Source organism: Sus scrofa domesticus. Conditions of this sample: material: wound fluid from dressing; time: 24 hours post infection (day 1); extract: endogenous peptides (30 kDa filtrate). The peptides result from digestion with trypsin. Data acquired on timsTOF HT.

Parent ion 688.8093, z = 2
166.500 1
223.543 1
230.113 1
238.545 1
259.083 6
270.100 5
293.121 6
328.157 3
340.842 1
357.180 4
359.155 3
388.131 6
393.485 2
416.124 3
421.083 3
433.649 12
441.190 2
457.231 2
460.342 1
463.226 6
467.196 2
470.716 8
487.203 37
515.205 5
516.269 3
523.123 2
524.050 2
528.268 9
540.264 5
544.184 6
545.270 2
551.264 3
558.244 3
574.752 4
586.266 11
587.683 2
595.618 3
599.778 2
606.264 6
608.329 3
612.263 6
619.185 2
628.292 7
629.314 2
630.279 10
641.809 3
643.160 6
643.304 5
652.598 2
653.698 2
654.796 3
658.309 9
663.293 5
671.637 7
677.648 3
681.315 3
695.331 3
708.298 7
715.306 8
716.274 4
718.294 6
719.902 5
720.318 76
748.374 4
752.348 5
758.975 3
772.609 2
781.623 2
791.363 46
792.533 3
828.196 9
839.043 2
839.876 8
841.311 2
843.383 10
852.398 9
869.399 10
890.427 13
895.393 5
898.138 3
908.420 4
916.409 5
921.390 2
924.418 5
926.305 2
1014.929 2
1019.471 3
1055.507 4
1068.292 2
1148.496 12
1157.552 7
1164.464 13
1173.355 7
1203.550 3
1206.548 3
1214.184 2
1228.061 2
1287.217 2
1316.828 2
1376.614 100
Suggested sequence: VEEEVAGEAKSGGD
Probability: 99%
Competing matches: n/a
Elemental formula: C55H89N15O26; Monoisotopic mass: 1375.6103 Da; Error: -4.6 ppm; Matched intensity: 48%; Bond coverage: 7 of 13; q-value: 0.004; Neutral mass: 1375.604 Da
Assigned peaks: int EVAG = 357.18 | b4 = 487.20 | y12²⁺ = 574.75 | b5 = 586.27 | y13-H2O²⁺ = 630.28 | y7 = 663.29 | y8 = 720.32 | y9 = 791.36 | b8 = 843.38 | y10 = 890.43 | y11 = 1019.47 | y12 = 1148.50 | p = 1376.61